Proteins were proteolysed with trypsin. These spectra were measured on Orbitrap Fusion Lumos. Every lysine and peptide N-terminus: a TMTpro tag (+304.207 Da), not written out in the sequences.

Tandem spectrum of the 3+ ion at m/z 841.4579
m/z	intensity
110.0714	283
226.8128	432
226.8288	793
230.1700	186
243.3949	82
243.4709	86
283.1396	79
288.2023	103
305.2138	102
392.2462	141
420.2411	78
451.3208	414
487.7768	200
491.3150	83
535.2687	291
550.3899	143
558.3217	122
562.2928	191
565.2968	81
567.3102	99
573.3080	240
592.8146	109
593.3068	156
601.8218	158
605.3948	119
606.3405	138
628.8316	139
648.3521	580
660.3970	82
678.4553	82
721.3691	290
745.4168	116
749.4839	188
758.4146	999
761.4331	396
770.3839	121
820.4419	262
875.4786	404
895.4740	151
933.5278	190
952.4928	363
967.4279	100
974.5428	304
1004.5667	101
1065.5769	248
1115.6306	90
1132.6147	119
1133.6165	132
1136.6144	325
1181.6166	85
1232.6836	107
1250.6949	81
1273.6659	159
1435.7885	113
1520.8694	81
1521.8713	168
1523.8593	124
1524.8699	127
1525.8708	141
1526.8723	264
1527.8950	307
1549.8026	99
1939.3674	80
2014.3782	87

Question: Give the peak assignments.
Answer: H immonium = 110.0714, tag ion = 305.2138, a1 = 392.2462, b1 = 420.2411, b2 = 535.2687, y6 = 562.2928, b3 = 648.3521, y8 = 758.4146, b4 = 761.4331, b5 = 875.4786, y9 = 895.4740, y10 = 952.4928, b6 = 974.5428, y11 = 1065.5769, y12 = 1136.6144, y13-NH3 = 1232.6836, b10 = 1273.6659

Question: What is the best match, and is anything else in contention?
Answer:
#1 DDILNVNGGAIALGHPVGATGTR, probability 99%

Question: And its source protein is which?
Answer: Acetyl-CoA acyltransferase (Bd1835, Q6MM13), residues 388 to 410.

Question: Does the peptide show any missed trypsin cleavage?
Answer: Zero missed sites.

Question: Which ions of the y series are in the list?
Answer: y6, y8, y9, y10, y11 and y12.